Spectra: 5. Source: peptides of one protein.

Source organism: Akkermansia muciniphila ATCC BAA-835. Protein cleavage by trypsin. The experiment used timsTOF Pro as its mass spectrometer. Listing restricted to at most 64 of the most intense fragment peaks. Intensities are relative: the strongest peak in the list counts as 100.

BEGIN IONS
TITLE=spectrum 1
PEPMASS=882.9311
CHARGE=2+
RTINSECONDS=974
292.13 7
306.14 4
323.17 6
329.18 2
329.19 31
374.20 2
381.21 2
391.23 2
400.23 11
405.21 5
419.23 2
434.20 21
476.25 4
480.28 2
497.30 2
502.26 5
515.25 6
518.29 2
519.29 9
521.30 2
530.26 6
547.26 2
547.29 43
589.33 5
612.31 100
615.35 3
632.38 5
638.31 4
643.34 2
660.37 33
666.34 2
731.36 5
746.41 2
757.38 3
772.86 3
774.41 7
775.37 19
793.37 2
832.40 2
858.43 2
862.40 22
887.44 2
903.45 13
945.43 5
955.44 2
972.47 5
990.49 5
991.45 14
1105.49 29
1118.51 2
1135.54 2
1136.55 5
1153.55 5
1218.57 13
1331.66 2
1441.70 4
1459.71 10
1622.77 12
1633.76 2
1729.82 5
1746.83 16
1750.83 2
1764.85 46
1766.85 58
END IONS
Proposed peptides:
1. AAYQLINESYPDAPGR | 0.99
Ion assignments:
mz,ion
292.13,internal-YQ
306.14,b3
329.19,y3
400.23,y4
405.21,internal-YQL
434.20,b4
476.25,internal-AYQL
515.25,y5
518.29,internal-YQLI
519.29,a5
530.26,b5-NH3
547.29,b5
612.31,y6
632.38,a6
643.34,b6-NH3
660.37,b6
666.34,y12++
757.38,b7-NH3
774.41,b7
775.37,y7
862.40,y8
903.45,b8
972.47,b9-H2O
990.49,b9
991.45,y9
1105.49,y10
1135.54,b10-H2O
1153.55,b10
1218.57,y11
1331.66,y12
1441.70,y13-H2O
1459.71,y13
1622.77,y14
1764.85,p

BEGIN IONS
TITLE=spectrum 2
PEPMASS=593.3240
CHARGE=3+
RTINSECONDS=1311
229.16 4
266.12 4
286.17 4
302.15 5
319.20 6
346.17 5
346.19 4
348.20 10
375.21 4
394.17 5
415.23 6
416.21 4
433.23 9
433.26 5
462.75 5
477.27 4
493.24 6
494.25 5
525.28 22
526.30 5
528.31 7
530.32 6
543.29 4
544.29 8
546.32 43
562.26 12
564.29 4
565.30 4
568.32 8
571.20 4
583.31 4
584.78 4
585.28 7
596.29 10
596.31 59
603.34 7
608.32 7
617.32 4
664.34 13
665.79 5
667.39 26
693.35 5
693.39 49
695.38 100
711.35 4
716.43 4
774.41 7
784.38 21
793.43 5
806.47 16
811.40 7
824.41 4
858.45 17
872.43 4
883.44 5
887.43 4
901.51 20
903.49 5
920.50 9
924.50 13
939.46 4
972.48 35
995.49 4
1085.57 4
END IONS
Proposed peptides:
1. RPAAEAVYNLFINATK | 0.99
Ion assignments:
mz,ion
348.20,b7++
415.23,y4-H2O
525.28,b5
528.31,y5-H2O
543.29,b10++
546.32,y5
568.32,a6
583.31,y10-NH3++
596.31,b6
608.32,b11-NH3++
667.39,a7
693.39,y6
695.38,b7
806.47,y7
858.45,b8
903.49,y8-NH3
972.48,b9
1085.57,b10

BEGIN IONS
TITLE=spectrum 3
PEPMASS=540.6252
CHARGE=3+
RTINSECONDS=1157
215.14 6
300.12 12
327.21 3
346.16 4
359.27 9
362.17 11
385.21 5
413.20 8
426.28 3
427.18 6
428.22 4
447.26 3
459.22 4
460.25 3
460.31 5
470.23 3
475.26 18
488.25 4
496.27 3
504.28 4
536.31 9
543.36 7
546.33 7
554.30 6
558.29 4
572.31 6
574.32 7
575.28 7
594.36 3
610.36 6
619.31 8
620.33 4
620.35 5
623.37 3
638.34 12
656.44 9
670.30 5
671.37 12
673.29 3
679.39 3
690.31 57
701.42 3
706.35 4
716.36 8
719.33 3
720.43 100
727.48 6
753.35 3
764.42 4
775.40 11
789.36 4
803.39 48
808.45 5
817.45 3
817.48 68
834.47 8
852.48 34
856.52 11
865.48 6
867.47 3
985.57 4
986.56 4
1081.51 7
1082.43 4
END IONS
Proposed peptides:
1. DFKPSDLPPYTLVK | 0.99
Ion assignments:
mz,ion
215.14,internal-TL
300.12,internal-PSD
359.27,y3
459.22,internal-PPYT
460.25,a4
460.31,y4
470.23,b4-H2O
475.26,internal-PYTL
488.25,b4
558.29,y10-NH3++
572.31,internal-PPYTL
574.32,internal-PYTLV
575.28,b5
623.37,y5
671.37,internal-PPYTLV
673.29,b6-NH3
679.39,y12++
690.31,b6
720.43,y6
775.40,a7
803.39,b7
817.48,y7

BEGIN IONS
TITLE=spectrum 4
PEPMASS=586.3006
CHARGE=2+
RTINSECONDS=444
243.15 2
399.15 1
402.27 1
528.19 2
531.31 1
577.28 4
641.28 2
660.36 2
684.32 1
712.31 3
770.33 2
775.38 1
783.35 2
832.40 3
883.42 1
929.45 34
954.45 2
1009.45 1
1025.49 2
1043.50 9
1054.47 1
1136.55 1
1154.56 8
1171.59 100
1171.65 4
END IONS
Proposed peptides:
1. KNPGDEELAAK | 0.99
Ion assignments:
mz,ion
243.15,b2
399.15,internal-PGDE
402.27,y4
528.19,internal-PGDEE
531.31,y5
577.28,p-H2O++
641.28,internal-PGDEEL
660.36,y6
770.33,b7
775.38,y7
832.40,y8
883.42,b8
929.45,y9
954.45,b9
1025.49,b10
1043.50,y10
1171.59,p

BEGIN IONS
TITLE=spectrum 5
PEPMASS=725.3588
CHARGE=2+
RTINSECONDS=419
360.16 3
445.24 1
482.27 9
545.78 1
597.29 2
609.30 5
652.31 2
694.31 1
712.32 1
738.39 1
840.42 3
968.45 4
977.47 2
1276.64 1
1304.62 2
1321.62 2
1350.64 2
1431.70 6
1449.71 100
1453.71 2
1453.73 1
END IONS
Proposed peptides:
1. VMELHKDDPTHK | 0.99
Ion assignments:
mz,ion
360.16,b3
482.27,y4
545.78,y9++
597.29,y5
652.31,b11++
694.31,y6-H2O
712.32,y6
738.39,b6
840.42,y7
968.45,b8
977.47,y8
1350.64,y11
1449.71,p

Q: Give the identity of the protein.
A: Tetratricopeptide TPR_2 repeat protein (Amuc_0544, B2UP12).

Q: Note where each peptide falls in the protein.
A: AAYQLINESYPDAPGR (361-376), VMELHKDDPTHK (440-451), KNPGDEELAAK (549-559), RPAAEAVYNLFINATK (613-628), DFKPSDLPPYTLVK (805-818).

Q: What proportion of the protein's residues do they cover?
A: The peptides cover 69 of the 1077 residues, i.e. 6%.